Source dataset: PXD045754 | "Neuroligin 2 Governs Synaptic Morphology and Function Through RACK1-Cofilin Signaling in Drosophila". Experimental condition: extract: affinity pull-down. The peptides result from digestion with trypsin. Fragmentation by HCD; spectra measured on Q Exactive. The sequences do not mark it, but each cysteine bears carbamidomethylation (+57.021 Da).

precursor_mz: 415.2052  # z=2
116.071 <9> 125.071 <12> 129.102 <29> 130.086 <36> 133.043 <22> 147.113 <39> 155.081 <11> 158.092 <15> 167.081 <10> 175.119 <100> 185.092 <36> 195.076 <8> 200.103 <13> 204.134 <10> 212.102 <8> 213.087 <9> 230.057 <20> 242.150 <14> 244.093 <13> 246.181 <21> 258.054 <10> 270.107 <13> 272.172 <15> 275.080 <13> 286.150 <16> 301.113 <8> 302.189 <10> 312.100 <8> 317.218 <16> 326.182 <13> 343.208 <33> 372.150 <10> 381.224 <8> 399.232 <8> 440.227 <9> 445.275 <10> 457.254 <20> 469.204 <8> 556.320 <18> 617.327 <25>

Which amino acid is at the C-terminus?
K = lysine.

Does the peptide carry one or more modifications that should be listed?
Modifications to report: none.

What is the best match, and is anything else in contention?
DPGDGAAVK (high)

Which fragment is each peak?
129.10 = y1-H2O; 130.09 = y1-NH3; 147.11 = y1; 185.09 = a2; 195.08 = b2-H2O; 200.10 = int GAA; 213.09 = b2; 242.15 = int AAV; 244.09 = int DGA; 246.18 = y2; 270.11 = b3; 301.11 = int GDGA; 317.22 = y3; 445.28 = y5; 469.20 = int PGDGAA; 617.33 = y7

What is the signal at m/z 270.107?
m/z 270.107 = b3; the first 3 residues (DPG), charge 1+.

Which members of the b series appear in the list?
b2 and b3.

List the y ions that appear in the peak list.
y1, y2, y3, y5 and y7.